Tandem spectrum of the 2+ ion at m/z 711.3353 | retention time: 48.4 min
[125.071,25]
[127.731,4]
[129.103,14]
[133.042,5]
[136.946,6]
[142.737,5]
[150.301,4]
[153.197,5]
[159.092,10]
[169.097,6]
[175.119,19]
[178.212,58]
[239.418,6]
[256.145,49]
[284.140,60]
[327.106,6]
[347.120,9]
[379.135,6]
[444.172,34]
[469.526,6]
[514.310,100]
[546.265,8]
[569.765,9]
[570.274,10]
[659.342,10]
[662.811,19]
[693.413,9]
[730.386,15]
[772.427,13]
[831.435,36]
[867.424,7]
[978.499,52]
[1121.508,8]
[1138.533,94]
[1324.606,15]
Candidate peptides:
- PWC(cam)FTTDPNKR 99%
Modifications: carbamidomethylation on C3; Elemental formula: C63H92N18O18S; Theoretical neutral mass: 1420.6558 Da; Mass error: +0.2 ppm; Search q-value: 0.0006; Source protein: Plasminogen (PLG, P12545); Position in protein: 243-253; Order not fixed by the main ion series: T6-D7, P8-K10
Matched peaks: 175.119 is y1 | 514.310 is y4 | 730.386 is y6 | 831.435 is y7 | 978.499 is y8 | 1138.533 is y9 | 569.765 is y9++ | 1324.606 is y10 | 662.811 is y10++ | 284.140 is b2 | 444.172 is b3 | 1121.508 is y9-NH3 | 256.145 is a2 | 347.120 is int. WC(cam) | 133.042 is imm. C(cam) | 159.092 is imm. W

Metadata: The analysed material came from Macaca mulatta. Aged female rhesus monkeys received a cortical injury to the hand area of primary motor cortex and were given intravenous vehicle (PBS) or mesenchymal stromal cell-derived extracellular vesicles; brain tissue, CSF and plasma proteomes were profiled over time. These runs are depleted plasma collected 14 days after injury, before the second infusion, from six monkeys. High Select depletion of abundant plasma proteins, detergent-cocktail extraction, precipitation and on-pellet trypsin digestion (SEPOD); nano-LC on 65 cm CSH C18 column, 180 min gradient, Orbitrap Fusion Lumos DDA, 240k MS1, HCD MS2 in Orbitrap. Recorded for this sample: material: depleted plasma; health: cortical injury of primary motor cortex; time: 14 days after injury (before second infusion). Proteins were cut into peptides with trypsin. Run on Orbitrap Fusion Lumos, fragmented with HCD.